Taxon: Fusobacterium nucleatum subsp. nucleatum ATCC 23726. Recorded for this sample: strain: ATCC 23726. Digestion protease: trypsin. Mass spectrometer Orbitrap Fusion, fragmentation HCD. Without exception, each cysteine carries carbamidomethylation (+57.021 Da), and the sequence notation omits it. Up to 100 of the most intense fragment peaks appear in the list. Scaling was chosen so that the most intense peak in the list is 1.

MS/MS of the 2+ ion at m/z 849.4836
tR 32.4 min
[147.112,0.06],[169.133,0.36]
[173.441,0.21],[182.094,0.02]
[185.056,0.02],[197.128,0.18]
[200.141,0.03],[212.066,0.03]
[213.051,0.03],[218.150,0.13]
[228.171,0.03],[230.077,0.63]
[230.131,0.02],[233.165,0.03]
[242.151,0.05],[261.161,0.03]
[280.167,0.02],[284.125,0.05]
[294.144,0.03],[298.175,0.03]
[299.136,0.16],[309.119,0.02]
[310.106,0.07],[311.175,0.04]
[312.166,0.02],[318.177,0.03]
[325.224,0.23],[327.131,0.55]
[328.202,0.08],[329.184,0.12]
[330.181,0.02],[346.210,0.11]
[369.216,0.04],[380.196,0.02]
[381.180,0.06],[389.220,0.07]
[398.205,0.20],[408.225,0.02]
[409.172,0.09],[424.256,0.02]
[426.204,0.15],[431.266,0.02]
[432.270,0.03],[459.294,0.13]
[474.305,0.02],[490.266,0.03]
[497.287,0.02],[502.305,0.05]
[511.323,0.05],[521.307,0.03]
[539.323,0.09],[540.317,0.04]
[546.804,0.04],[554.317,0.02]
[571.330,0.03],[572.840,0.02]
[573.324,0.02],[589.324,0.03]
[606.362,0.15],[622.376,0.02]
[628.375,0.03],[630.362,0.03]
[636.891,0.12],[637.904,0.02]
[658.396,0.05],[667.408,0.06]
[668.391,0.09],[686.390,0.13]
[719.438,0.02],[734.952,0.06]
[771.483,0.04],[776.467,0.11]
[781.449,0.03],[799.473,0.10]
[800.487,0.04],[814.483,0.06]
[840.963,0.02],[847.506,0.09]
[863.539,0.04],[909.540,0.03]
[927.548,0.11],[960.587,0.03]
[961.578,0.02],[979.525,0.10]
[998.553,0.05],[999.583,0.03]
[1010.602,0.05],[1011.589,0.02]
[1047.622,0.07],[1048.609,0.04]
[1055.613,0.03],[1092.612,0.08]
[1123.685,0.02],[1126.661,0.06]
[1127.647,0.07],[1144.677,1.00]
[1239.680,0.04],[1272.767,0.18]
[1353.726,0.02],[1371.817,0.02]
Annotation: 147.112 is y1, 218.150 is y2, 346.210 is y3, 459.294 is y4, 606.362 is y5, 719.438 is y6, 776.467 is y7, 847.506 is y8, 424.256 is y8(2+), 960.587 is y9, 1047.622 is y10, 1144.677 is y11, 572.840 is y11(2+), 1272.767 is y12, 636.891 is y12(2+), 734.952 is y14(2+), 230.077 is b2, 327.131 is b3, 426.204 is b4, 979.525 is b10, 490.266 is b10(2+), 1092.612 is b11, 546.804 is b11(2+), 1239.680 is b12, 200.141 is y2-H2O, 329.184 is y3-NH3, 1126.661 is y11-H2O, 1127.647 is y11-NH3, 628.375 is y12-NH3(2+), 212.066 is b2-H2O, 213.051 is b2-NH3, 309.119 is b3-H2O, 310.106 is b3-NH3, 409.172 is b4-NH3, 299.136 is a3, 398.205 is a4, 840.963 is prec-NH3(2+), 169.133 is internal PV-CO, 197.128 is internal PV, 228.171 is internal VK, 233.165 is internal LF-CO, 242.151 is internal IQ, 261.161 is internal LF, 280.167 is internal PSL-H2O, 298.175 is internal PSL, 325.224 is internal PVK, 369.216 is internal PSLA, 389.220 is internal FIQ, 431.266 is internal GLFI, 502.305 is internal LFIQ, 539.323 is internal PSLAGL
Shortlist:
1) DNPVKPSLAGLFIQAK (prob. 99%)
Modified residues: none
Formula: C78H128N20O22
Calculated monoisotopic mass: 1696.9512 Da
Error: +0.8 ppm
Bonds covered: 14 of 15
Precursor neutral mass: 1696.953 Da
Order not shown by the fragments: D1-N2